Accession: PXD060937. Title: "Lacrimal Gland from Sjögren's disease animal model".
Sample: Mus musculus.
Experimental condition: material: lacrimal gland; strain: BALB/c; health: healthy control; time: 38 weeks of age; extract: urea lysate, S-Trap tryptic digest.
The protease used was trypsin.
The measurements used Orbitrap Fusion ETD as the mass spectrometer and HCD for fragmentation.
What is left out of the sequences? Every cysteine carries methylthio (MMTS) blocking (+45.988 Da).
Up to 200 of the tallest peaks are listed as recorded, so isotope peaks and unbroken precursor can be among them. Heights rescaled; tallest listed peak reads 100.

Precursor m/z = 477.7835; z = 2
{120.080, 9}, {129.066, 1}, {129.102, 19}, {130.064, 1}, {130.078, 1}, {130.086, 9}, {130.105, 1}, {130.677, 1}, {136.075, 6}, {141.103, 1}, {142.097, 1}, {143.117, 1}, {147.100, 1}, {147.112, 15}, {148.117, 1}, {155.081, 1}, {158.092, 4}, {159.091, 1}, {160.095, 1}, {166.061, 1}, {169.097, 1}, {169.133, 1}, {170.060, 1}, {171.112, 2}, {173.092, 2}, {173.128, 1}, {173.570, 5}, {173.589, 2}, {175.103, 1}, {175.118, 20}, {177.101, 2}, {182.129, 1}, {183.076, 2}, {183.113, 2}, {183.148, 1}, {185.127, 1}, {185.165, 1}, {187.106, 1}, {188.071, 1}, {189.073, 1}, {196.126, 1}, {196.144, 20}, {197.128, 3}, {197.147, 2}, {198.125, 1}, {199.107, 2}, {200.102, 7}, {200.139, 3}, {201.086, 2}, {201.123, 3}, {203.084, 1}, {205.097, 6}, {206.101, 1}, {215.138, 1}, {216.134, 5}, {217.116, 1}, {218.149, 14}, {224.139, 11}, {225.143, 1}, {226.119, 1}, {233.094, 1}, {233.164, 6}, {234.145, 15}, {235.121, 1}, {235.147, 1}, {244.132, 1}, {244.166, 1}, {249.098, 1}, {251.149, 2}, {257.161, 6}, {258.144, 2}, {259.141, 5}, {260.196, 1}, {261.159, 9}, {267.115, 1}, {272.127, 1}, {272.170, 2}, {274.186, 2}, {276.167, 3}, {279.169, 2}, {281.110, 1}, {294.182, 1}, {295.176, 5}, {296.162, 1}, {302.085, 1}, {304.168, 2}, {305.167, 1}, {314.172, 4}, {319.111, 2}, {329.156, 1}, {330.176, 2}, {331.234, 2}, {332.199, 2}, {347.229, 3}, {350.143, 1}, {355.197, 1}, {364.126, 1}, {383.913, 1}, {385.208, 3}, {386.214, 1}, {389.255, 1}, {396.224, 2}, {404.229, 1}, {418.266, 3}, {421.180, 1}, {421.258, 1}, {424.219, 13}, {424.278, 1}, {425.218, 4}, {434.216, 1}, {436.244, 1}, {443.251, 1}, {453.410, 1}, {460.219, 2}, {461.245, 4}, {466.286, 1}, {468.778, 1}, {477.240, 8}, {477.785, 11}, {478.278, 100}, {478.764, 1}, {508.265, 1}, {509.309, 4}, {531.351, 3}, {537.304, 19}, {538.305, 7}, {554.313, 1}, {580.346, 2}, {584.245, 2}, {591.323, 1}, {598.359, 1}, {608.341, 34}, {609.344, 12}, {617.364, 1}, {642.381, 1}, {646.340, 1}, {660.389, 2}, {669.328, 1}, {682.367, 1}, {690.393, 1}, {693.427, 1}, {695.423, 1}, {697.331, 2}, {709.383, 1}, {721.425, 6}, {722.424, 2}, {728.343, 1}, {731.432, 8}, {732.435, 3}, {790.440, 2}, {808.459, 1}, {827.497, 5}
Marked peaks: no assignments
Best hit: no peptide assigned